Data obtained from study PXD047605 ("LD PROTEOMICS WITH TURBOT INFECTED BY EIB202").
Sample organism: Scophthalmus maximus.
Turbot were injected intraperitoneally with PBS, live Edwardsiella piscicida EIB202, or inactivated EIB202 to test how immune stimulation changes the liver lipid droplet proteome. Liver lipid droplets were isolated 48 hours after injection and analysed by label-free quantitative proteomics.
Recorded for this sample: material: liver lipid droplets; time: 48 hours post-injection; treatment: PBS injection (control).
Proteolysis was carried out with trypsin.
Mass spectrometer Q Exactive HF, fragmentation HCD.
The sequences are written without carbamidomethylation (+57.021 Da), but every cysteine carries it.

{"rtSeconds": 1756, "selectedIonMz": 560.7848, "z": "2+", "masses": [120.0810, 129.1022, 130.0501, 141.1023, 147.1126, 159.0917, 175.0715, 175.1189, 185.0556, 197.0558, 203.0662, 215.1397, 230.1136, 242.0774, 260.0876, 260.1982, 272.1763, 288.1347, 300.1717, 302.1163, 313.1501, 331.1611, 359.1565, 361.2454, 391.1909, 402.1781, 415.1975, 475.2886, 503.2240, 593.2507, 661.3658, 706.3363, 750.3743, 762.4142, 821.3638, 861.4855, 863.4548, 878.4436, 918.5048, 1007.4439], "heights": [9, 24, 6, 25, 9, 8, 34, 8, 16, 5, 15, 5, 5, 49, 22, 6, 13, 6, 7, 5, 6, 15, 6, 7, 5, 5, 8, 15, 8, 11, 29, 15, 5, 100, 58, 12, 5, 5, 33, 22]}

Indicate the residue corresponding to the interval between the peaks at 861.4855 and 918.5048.
Gap 57.0193: glycine (G), residue mass 57.0215.

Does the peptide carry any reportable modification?
No, nothing to report.

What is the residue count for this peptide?
10 residues long.

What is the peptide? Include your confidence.
DSGVTWNTLK
Reliability: secure
Runners-up: -

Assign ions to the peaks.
{"762.4142": "y6+", "242.0774": "b3-H2O+", "175.0715": "a2+", "918.5048": "y8+", "661.3658": "y5+", "129.1022": "y1-H2O+", "260.0876": "b3+", "185.0556": "b2-H2O+", "331.1611": "a4+", "203.0662": "b2+", "475.2886": "y4+", "861.4855": "y7+", "147.1126": "y1+", "159.0917": "W immonium", "503.2240": "internal TWNT", "361.2454": "y3+", "359.1565": "b4+", "260.1982": "y2+", "288.1347": "internal TW", "215.1397": "internal TL", "402.1781": "internal TWN"}

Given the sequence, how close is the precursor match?
Taking 560.7853 as the calculated m/z, the error equals -0.9 ppm.

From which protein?
Serotransferrin (SMAX5B_006211, A0A2U9BK56), residues 435 to 444 (not unique: other genes encoding it, 1).

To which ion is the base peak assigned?
Identity of m/z 762.4142: y6+ - the last 6 residues (TWNTLK), charge 1+.

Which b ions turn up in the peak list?
b2, b3 and b4.